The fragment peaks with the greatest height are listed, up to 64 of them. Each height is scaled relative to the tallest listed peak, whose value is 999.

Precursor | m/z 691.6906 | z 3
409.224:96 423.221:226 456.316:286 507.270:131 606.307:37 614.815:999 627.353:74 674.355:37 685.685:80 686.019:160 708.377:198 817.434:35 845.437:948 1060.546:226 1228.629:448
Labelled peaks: 1060.546 y9+, 708.377 b7+, 845.437 b8+, 423.221 b8++, 507.270 b10++, 1228.629 b12+, 614.815 b12++, 606.307 b12-NH3++, 685.685 p-H2O+++, 686.019 p-NH3+++
What it could be:
* RGQPAPTHPASQDDKLQAR (prob. 0.60)
Observed mass: 2072.050 Da

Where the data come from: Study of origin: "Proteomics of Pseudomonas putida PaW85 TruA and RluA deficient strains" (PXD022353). In terms of species, the sample is from Pseudomonas putida KT2440. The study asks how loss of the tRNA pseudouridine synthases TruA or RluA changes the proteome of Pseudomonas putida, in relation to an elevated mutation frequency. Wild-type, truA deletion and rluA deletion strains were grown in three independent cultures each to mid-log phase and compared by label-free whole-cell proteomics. Sample details: strain: PaW85 (KT2440 isogenic); material: whole cells; genotype: truA deletion; medium: M9 glucose + casamino acids; time: mid-log phase. The digestion used trypsin. Instrument used: LTQ Orbitrap XL.